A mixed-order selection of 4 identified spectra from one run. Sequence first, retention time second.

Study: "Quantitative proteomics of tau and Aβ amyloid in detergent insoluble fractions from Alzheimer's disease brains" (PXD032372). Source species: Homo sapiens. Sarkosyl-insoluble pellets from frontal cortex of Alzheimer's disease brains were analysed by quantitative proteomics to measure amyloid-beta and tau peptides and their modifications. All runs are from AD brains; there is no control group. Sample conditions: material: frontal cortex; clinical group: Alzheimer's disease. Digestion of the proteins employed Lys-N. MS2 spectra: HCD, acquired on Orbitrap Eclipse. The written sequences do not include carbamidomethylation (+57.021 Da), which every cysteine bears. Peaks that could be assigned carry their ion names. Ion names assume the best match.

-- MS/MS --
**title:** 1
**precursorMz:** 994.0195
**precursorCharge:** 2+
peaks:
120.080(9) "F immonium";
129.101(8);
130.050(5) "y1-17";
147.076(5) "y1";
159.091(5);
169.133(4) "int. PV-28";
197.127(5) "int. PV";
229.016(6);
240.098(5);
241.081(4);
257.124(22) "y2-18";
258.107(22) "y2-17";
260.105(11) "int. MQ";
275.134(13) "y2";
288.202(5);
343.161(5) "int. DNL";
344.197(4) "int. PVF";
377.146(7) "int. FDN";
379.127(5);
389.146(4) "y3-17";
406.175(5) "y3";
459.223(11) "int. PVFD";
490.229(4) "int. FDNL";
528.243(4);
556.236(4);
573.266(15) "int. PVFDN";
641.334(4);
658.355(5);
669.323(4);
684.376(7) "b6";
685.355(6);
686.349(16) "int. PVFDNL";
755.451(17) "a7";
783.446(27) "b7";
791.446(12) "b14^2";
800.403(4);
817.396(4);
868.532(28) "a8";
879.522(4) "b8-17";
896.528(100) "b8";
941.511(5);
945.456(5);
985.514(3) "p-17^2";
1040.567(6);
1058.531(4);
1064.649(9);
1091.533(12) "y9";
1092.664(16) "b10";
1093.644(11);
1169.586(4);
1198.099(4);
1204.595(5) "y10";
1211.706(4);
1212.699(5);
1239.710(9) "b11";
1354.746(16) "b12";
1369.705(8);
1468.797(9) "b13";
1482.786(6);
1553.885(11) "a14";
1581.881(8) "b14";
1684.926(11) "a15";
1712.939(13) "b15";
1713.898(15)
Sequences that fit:
1. RISVNNVLPVFDNLMQQ (0.99)
Elution time: 105.5 minutes

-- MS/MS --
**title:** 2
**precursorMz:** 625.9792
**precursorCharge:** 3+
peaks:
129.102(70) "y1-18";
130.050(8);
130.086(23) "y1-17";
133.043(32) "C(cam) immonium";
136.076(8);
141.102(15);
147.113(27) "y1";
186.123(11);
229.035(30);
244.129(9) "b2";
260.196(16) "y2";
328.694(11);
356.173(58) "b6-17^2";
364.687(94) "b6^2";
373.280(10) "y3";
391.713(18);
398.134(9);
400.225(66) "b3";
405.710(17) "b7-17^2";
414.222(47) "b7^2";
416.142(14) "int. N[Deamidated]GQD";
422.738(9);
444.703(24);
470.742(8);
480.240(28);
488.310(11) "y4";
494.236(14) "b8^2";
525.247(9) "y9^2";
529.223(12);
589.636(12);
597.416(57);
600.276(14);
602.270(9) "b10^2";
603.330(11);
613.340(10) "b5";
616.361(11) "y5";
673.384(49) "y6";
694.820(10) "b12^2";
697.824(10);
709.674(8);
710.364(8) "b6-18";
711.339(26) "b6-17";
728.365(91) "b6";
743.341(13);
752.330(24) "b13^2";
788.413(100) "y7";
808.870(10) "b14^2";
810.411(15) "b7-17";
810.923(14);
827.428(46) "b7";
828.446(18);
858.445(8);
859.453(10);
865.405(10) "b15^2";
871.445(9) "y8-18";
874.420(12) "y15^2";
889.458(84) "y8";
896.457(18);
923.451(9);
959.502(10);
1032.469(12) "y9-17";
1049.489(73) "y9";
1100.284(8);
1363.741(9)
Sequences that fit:
1. KDRVNDVCTN[Deamidated]GQDLIK (0.99)
Elution time: 38.8 minutes

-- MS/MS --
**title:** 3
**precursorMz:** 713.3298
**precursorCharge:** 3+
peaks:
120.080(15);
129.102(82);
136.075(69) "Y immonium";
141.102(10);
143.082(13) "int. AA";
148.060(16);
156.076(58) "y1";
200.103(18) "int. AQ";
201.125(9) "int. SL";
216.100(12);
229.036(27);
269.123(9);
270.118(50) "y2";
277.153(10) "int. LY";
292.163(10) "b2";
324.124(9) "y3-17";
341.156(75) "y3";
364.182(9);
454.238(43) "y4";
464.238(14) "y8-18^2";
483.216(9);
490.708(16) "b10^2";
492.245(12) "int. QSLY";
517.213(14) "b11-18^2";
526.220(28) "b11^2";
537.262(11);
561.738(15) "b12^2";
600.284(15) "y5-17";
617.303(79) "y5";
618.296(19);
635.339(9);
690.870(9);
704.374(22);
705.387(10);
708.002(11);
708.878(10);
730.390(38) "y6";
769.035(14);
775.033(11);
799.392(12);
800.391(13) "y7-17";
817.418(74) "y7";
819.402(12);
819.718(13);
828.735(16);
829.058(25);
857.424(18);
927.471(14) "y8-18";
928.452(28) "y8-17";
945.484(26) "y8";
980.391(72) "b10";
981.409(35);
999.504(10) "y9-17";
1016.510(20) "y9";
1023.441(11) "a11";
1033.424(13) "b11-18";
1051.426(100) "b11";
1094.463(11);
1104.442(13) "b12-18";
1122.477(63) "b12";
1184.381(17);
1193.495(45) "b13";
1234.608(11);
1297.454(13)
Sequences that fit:
1. KYEGSGEDGGAAAQSLYIANH (0.99)
Elution time: 50.5 minutes

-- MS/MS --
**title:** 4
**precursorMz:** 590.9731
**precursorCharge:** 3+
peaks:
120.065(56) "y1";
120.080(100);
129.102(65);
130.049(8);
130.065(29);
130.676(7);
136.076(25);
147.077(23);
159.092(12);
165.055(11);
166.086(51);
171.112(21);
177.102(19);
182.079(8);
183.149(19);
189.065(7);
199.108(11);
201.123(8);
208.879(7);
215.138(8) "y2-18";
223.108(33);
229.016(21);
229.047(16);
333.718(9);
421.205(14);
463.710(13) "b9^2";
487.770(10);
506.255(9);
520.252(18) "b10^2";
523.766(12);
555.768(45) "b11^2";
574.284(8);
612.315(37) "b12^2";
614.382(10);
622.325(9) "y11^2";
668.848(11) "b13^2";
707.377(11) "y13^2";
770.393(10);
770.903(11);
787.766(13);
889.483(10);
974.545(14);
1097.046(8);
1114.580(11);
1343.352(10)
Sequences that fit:
1. KN[Deamidated]GGLGHM[Oxidation]NIALLSDLT (0.85)
2. KNGGLGHM[Oxidation]N[Deamidated]IALLSDLT (0.05)
Same sequence; the site is what is uncertain.
Elution time: 83.6 minutes